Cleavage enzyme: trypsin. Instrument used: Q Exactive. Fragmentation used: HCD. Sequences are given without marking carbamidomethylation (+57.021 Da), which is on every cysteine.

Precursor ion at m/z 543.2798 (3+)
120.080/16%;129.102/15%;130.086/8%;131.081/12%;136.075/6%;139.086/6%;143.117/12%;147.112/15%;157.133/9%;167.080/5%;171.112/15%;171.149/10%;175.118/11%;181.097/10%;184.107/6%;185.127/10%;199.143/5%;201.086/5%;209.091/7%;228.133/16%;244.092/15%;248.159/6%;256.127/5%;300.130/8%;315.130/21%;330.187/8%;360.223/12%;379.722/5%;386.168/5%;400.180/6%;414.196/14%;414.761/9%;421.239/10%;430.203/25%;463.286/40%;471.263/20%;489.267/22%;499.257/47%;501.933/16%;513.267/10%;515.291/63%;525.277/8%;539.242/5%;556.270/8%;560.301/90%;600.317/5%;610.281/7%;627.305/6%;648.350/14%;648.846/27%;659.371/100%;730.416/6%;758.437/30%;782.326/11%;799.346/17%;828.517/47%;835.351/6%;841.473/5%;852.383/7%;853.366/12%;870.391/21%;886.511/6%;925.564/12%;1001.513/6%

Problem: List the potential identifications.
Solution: IAENAGAN(deam)GAVVAENVK
Certainty: 0.95

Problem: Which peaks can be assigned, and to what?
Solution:
659.37,y6
560.30,y5
758.44,y7
489.27,y4
315.13,AEN internal
870.39,b10
799.35,b9
228.13,GAV internal
129.10,y1-H2O
147.11,y1
171.11,AV internal
244.09,EN internal
414.20,VAEN internal
360.22,y3
853.37,b10-NH3
143.12,AV-CO internal
782.33,b9-NH3
185.13,b2
171.15,VV-CO internal
157.13,a2
130.09,y1-NH3
556.27,b6
330.19,y6^2+
610.28,b7-NH3
852.38,b10-H2O
627.31,b7
1001.51,y10
539.24,b6-NH3
199.14,VV internal
201.09,AE internal
386.17,AENA internal
379.72,y7^2+